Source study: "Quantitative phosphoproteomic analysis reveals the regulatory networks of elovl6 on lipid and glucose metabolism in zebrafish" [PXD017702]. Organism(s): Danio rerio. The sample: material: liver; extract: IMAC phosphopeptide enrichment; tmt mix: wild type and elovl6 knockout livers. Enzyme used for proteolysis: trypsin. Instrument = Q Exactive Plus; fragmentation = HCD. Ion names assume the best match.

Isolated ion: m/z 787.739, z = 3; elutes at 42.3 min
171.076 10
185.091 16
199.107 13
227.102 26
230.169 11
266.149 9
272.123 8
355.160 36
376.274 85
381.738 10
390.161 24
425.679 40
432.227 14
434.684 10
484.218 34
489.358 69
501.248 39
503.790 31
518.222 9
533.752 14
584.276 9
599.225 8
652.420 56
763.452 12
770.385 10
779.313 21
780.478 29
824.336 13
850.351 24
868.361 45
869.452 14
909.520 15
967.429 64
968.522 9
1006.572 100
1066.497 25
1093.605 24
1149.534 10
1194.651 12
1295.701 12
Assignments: [(376.27, "y1"), (489.36, "y2"), (652.42, "y3"), (780.48, "y4"), (909.52, "y5"), (1006.57, "y6"), (503.79, "y6^2"), (1093.61, "y7"), (1194.65, "y8"), (1295.70, "y9"), (432.23, "b2"), (599.23, "b3"), (868.36, "b6"), (967.43, "b7"), (1066.50, "b8"), (763.45, "y4-17"), (501.25, "b3-98"), (779.31, "b5-18"), (770.39, "b6-98"), (850.35, "b6-18"), (869.45, "b7-98"), (968.52, "b8-98"), (1149.53, "b9-18"), (185.09, "int SP"), (199.11, "int PT"), (227.10, "int PE"), (355.16, "int PEQ"), (518.22, "int PEQY"), (230.17, "cleaved tag")]
Peptide call: [TMT6plex]-SDS[Phospho]PTAVVTTSPEQYIK[TMT6plex]
P(correct): 98%
PTMs: a TMT 6/10/11-plex tag on the N-terminus, phosphorylation on S3 and a TMT 6/10/11-plex tag on K17
Formula: C95[13C]8H168N21[15N]2O37P
Monoisotopic mass: 2360.1918 Da
Matched intensity: 82%
Bond coverage: 13 of 16
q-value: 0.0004
Protein match: Eukaryotic translation initiation factor 4E family member 1c (eif4e1c, B8A6A1)
Observed mass: 2360.195 Da
Stretches of unproven order: S1-D2, P4-A6